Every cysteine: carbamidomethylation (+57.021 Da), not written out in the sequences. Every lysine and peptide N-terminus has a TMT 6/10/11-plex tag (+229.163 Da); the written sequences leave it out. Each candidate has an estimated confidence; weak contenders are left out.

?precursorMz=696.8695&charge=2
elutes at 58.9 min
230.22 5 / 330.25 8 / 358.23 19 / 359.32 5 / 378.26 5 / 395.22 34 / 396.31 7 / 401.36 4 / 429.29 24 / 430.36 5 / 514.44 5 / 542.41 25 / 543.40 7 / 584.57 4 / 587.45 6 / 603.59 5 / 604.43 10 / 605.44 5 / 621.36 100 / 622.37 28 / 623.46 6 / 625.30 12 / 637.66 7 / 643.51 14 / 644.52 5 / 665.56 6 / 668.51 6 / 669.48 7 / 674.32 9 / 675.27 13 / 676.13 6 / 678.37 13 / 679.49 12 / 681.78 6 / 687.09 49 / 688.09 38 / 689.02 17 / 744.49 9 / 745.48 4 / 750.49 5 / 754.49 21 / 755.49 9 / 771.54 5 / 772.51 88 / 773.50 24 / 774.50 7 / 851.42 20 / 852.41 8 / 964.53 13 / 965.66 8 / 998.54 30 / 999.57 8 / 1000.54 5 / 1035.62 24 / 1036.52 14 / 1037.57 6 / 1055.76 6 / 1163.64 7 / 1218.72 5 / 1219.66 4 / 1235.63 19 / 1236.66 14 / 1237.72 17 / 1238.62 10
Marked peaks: 621.36 y5+; 772.51 b5+; 395.22 y3+; 998.54 b7+; 622.37 y5+ M+1; 542.41 b3+; 773.50 b5+ M+1; 429.29 b2+; 1035.62 y9+; 754.49 b5-H2O+; 851.42 y7+; 358.23 b1+; 643.51 b4+; 1036.52 y9+ M+1; 964.53 y8+; 625.30 b4-H2O+; 744.49 a5+; 965.66 y8+ M+1; 330.25 a1+; 999.57 b7+ M+1; 852.41 y7+ M+1; 543.40 b3+ M+1; 396.31 y3+ M+1; 430.36 b2+ M+1; 1218.72 b9+; 359.32 b1+ M+1; 750.49 y6+; 378.26 y3-NH3+; 514.44 a3+; 644.52 b4+ M+1; 1219.66 b9+ M+1; 401.36 a2+
Peptide matches:
#1 QAITEPEGYR, probability 99%
Explained intensity: 64%
Residues the ladder does not order: P6-E7, G8-Y9

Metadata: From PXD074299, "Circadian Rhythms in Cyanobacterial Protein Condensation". The biological material was derived from Synechococcus elongatus PCC 7942 = FACHB-805. Sample conditions: strain: PCC 7942; time: dawn; extract: insoluble pellet fraction. Cleaved with trypsin. Mass spectrometer Orbitrap Fusion Lumos, fragmentation CID. Fragment m/z values are accurate only to about 0.5.